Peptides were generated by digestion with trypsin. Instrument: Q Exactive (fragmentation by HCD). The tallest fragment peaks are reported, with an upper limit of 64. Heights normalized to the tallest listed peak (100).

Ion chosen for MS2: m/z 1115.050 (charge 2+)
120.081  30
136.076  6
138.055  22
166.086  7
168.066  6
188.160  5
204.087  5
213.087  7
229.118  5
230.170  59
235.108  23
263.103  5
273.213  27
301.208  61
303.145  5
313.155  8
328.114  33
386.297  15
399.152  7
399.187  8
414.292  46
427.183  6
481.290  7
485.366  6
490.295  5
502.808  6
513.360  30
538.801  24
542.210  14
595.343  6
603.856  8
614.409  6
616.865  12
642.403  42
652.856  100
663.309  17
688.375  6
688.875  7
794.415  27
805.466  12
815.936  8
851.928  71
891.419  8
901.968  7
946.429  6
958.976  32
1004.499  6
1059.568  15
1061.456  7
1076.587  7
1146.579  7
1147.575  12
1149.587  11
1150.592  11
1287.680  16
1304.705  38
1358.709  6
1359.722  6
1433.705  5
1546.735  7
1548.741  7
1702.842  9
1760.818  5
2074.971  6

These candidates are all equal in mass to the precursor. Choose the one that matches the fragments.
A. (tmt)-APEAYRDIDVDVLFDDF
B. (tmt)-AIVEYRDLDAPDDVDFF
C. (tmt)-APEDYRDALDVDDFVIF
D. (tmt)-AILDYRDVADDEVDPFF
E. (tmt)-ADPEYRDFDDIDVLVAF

It's B: (tmt)-AIVEYRDLDAPDDVDFF.

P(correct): 0.99
Ion assignments:
| m/z | ion |
|---|---|
| 166.086 | y1 |
| 313.155 | y2 |
| 301.208 | b1 |
| 414.292 | b2 |
| 513.360 | b3 |
| 642.403 | b4 |
| 805.466 | b5 |
| 1076.587 | b7 |
| 595.343 | b8^2+ |
| 1304.705 | b9 |
| 652.856 | b9^2+ |
| 688.375 | b10^2+ |
| 794.415 | b12^2+ |
| 1702.842 | b13 |
| 851.928 | b13^2+ |
| 958.976 | b15^2+ |
| 1059.568 | b7-NH3 |
| 1287.680 | b9-NH3 |
| 1358.709 | b10-NH3 |
| 273.213 | a1 |
| 386.297 | a2 |
| 485.366 | a3 |
| 614.409 | a4 |
| 213.087 | int PD |
| 229.118 | int VE |
| 235.108 | int DF-CO |
| 263.103 | int DF |
| 328.114 | int PDD |
| 399.152 | int DAPD |
| 427.183 | int PDDV |
| 542.210 | int PDDVD |
| 120.081 | imm F |
| 136.076 | imm Y |
| 230.170 | tag ion |
| 688.875 | b10^2+ 13C |
| 1359.722 | b10-NH3 13C |